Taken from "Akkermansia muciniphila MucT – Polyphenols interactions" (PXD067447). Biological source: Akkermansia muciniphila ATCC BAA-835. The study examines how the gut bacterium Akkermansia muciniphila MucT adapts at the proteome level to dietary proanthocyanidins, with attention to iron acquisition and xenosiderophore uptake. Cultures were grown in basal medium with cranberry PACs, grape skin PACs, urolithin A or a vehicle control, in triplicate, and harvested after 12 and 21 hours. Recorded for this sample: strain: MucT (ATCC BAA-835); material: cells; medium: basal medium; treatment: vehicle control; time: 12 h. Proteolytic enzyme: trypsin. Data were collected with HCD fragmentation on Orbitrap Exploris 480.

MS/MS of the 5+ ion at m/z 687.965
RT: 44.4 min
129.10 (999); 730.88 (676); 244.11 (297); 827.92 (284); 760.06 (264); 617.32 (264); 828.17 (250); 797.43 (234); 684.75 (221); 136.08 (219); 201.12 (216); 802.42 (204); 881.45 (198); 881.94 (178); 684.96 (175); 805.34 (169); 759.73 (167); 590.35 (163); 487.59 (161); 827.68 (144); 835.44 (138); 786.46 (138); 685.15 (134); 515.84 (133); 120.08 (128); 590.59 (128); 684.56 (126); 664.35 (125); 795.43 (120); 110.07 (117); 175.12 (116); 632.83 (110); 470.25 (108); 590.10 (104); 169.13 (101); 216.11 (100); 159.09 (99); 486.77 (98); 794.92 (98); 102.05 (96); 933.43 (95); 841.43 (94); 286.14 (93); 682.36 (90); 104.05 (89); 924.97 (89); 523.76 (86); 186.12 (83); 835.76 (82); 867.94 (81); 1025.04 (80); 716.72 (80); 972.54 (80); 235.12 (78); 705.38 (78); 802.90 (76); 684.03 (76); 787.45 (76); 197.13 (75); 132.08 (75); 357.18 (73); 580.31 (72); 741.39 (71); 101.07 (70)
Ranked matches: {"KPDYDADKLIEVSEMLKPVYEGLGKFASHR": "good, 90%"}
Modifications: none
Molecular formula: C155H243N39O47S
Theoretical neutral mass: 3434.7544 Da
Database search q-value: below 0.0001
Protein's organism: Akkermansia muciniphila
Stretches of unproven order: K1-D7, S13-L16, Y20-E21, G22-L23, G24-K25, A27-H29
Marked peaks:
102.05	E immonium
104.05	M immonium
110.07	H immonium
120.08	F immonium
136.08	Y immonium
175.12	y1+
470.25	y4+
486.77	y9++
487.59	y13+++
523.76	b9++
580.31	b10++
617.32	y5+
632.83	y11++
682.36	y12++
684.56	parent-NH3^5
684.75	parent-NH3^5 M+1
684.96	parent-NH3^5 M+2
685.15	parent-NH3^5 M+3
716.72	y19+++
730.88	y13++
759.73	y20+++
760.06	y20+++ M+1
794.92	y14++
795.43	y14++ M+1
797.43	y21+++
802.42	y7+
805.34	b7+
933.43	b8+
972.54	y9+
1025.04	y18++